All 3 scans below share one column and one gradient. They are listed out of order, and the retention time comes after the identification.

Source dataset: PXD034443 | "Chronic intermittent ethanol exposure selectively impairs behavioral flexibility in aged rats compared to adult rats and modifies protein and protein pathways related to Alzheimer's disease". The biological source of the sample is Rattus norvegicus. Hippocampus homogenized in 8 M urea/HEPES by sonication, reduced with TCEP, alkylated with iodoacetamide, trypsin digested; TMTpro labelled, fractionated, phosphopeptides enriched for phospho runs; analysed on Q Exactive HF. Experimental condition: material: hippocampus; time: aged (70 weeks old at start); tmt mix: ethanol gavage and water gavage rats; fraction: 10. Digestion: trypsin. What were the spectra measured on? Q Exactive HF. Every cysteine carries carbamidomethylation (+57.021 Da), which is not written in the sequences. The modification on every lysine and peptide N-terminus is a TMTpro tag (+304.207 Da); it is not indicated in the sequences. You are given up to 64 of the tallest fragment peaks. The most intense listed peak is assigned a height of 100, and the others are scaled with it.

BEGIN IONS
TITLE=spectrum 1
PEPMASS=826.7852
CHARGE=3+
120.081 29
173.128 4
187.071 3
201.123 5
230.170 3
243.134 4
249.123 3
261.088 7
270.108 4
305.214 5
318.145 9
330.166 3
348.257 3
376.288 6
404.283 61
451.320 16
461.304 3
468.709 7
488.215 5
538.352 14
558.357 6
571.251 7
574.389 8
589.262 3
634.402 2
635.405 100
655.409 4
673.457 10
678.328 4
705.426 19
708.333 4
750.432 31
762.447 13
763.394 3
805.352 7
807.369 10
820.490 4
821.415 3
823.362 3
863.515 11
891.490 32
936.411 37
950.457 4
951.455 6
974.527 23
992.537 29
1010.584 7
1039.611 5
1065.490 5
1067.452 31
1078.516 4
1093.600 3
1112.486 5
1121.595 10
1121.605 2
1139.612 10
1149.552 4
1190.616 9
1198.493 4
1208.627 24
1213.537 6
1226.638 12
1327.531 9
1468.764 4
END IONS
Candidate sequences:
* VPGFGETFSLEFLDPSK (prob. 0.99)
Peak identities:
y(3)	635.41
b(1)	404.28
b(6)	891.49
y(4)	750.43
Imm-F	120.08
b(7)	992.54
b(9)-18	1208.63
b(7)-18	974.53
b(4)	705.43
y(1)	451.32
y(2)	538.35
b(5)	762.45
b(9)	1226.64
y(5)	863.52
b(8)-18	1121.60
b(8)	1139.61
y(6)	1010.58
a(1)	376.29
b(3)	558.36
PGFGE internal	488.22
tag ion	305.21
SL internal	201.12
SL-28 internal	173.13
LE internal	243.13
b(11)	1468.76
PGFGET internal	589.26
SLE internal	330.17
TF internal	249.12
GE internal	187.07
tR = 101.8 min

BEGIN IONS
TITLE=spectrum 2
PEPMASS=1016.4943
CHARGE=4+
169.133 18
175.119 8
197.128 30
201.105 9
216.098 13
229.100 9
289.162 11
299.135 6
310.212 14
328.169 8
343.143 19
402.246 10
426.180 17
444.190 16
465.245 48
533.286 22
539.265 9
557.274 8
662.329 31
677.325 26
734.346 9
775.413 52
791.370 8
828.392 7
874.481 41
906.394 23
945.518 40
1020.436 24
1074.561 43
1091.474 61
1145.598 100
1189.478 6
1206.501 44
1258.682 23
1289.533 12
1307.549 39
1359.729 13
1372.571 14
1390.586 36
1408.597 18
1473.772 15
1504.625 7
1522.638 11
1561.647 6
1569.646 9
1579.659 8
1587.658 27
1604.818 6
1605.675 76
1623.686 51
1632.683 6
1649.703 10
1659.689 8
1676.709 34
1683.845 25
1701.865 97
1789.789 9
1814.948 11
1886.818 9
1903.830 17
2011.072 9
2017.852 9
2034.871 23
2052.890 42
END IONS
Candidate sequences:
* CPDGGDNADTTNTALNMPVIPMNTIAEAVIEMINR (prob. 0.99)
Peak identities:
y(10)	1145.60
y(15)	1701.87
b(13)-18	1605.68
b(8)	1091.47
y(6)	775.41
b(13)	1623.69
b(1)	465.25
b(9)	1206.50
y(9)	1074.56
b(17)	2052.89
y(7)	874.48
y(8)	945.52
b(10)	1307.55
b(11)-18	1390.59
b(14)-18	1676.71
y(5)	662.33
PV internal	197.13
b(3)	677.33
y(15)-18	1683.85
b(7)	1020.44
b(17)-18	2034.87
y(11)	1258.68
b(6)	906.39
y(4)	533.29
NMP internal	343.14
PV-28 internal	169.13
b(11)	1408.60
b(16)-18	1903.83
PMNT internal	444.19
y(13)	1473.77
PVI internal	310.21
TN internal	216.10
y(12)	1359.73
b(10)-18	1289.53
b(12)	1522.64
y(2)	289.16
y(16)	1814.95
y(3)	402.25
b(15)-18	1789.79
MP-28 internal	201.11
y(18)	2011.07
b(4)	734.35
MP internal	229.10
PMNTI internal	557.27
MPV internal	328.17
b(5)	791.37
y(1)	175.12
b(12)-18	1504.63
y(14)	1604.82
b(9)-17	1189.48
tR = 107.7 min

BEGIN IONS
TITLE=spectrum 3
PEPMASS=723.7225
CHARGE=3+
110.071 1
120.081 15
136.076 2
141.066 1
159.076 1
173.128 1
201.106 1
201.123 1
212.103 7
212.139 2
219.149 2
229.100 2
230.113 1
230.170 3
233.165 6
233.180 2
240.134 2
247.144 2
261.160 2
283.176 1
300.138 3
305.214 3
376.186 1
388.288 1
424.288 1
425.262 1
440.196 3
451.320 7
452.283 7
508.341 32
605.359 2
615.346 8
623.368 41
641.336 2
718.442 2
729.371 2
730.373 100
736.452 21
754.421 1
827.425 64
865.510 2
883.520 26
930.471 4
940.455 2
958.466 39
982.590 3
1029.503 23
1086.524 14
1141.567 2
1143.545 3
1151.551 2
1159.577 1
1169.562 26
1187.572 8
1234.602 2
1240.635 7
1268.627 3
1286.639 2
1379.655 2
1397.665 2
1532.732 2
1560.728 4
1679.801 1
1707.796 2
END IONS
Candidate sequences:
* FYDPMAGTVFLDGK (prob. 0.99)
Peak identities:
b(3)	730.37
b(4)	827.43
y(3)	623.37
b(5)	958.47
y(2)	508.34
b(8)-18	1169.56
y(5)	883.52
b(6)	1029.50
y(4)	736.45
Imm-F	120.08
b(7)	1086.52
b(8)	1187.57
b(2)	615.35
y(1)	451.32
AGT-18 internal	212.10
b(1)	452.28
FL-28 internal	233.17
a(5)	930.47
tag ion	305.21
PMA internal	300.14
y(6)	982.59
b(9)-18	1268.63
y(3)-18	605.36
VF-28 internal	219.15
Imm-Y	136.08
b(5)-18	940.46
b(9)	1286.64
PM internal	229.10
FL internal	261.16
VF internal	247.14
y(5)-18	865.51
y(4)-18	718.44
a(8)	1159.58
PM-28 internal	201.11
GT internal	159.08
FLD internal	376.19
TV internal	201.12
a(1)	424.29
TV-28 internal	173.13
GT-18 internal	141.07
AGT internal	230.11
tR = 94.3 min